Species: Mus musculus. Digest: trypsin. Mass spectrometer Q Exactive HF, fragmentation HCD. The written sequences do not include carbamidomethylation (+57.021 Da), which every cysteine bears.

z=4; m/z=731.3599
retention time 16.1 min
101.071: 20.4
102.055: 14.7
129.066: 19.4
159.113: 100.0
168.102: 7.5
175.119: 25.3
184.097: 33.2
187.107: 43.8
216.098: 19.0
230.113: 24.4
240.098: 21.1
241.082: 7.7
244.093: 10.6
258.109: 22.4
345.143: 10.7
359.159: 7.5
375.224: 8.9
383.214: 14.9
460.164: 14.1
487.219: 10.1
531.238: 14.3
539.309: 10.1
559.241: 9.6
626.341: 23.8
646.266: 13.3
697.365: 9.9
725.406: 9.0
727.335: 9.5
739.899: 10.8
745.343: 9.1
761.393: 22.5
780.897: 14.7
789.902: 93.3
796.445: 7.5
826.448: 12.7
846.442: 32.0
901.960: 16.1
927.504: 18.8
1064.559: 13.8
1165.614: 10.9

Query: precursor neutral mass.
2921.410 Da, which is the difference m/z − 1.00728 multiplied by 4.

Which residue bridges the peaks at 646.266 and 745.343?
The distance between the peaks is 99.077, which fits the residue mass of valine (V), 99.068.

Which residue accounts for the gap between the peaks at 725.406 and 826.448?
The interval measures 101.042 and matches threonine (T), residue mass 101.048.

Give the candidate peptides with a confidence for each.
SVTNEDVTQEQLGGAK(+100.02)THTTVSGVAHR
Conf.: 99%
Next best: none found

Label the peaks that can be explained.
{"a2": 159.113, "y15++": 789.902, "b2": 187.107, "y16++": 846.442, "y1": 175.119, "int. TQ": 230.113, "y6": 626.341, "y14++": 761.393, "int. QE": 258.109, "int. QE-H2O": 240.098, "immonium Q": 101.071, "int. GA": 129.066, "int. TN": 216.098, "y9": 927.504, "y17-NH3++": 901.960, "y3": 383.214, "immonium E": 102.055, "y15-H2O++": 780.897, "b5": 531.238, "int. TNED": 460.164, "y10": 1064.559, "b6": 646.266, "y8": 826.448, "y11": 1165.614, "int. TNE": 345.143, "int. NE": 244.093, "y5": 539.309, "y12++": 697.365, "b7-H2O": 727.335, "b7": 745.343, "y7": 725.406, "int. TQE": 359.159}